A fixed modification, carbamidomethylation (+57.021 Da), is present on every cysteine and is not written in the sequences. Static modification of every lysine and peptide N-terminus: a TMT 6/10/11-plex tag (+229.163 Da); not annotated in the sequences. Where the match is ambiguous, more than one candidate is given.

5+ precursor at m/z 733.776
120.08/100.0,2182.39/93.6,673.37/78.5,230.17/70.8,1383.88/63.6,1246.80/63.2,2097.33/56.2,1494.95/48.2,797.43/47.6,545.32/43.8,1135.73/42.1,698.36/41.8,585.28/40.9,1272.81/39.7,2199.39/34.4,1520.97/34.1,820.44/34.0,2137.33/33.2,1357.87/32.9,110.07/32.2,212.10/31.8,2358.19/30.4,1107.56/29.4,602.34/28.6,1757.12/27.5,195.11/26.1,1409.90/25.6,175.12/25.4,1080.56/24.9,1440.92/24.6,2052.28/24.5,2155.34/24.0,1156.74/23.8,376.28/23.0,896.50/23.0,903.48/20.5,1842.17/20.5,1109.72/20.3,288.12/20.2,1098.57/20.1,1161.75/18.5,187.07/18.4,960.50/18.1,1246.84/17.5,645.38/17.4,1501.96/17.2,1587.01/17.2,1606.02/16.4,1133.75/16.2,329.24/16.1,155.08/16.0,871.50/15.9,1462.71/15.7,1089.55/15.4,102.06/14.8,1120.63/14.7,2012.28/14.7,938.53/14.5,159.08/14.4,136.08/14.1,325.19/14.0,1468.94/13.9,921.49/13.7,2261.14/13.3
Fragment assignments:
175.12: y(1)+
585.28: y(5)+
698.36: y(6)+
797.43: y(7)+
896.50: y(8)+
1098.57: y(9)+
2261.14: y(18)+
2358.19: y(19)+
329.24: b(1)+
545.32: b(3)+
602.34: b(4)+
673.37: b(5)+
820.44: b(6)+
921.49: b(7)+
1107.56: b(9)+
1080.56: y(9)-H2O+
903.48: b(7)-H2O+
960.50: b(8)-H2O+
1089.55: b(9)-H2O+
645.38: a(5)+
288.12: internal TGE
871.50: internal PGMIKD
102.06: E immonium
110.07: H immonium
120.08: F immonium
230.17: tag ion
Possible sequences:
  VTN[Deamidated]GAFTGEISPGMIKDCGATW[Oxidation]VVLGHSER, probability 0.50
  VTN[Deamidated]GAFTGEISPGM[Oxidation]IKDCGATWVVLGHSER, probability 0.45
Same sequence; the site is what is uncertain.
Taxon: Homo sapiens; Precursor neutral mass: 3663.844 Da

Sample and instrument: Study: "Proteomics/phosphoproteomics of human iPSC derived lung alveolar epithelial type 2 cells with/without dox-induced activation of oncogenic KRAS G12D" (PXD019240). Material from Homo sapiens was analysed. Sample details: strain: iPSC line with NKX2-1 GFP and SFTPC tdTomato reporters; material: iPSC-derived alveolar epithelial type 2 cells; genotype: doxycycline-inducible KRAS G12D in AAVS1; extract: whole proteome; tmt mix: doxycycline vs vehicle. Digestion was done with trypsin. Spectra were acquired on Q Exactive HF-X. Fragment m/z values are singly charged equivalents where a charge could be assigned, and as recorded otherwise.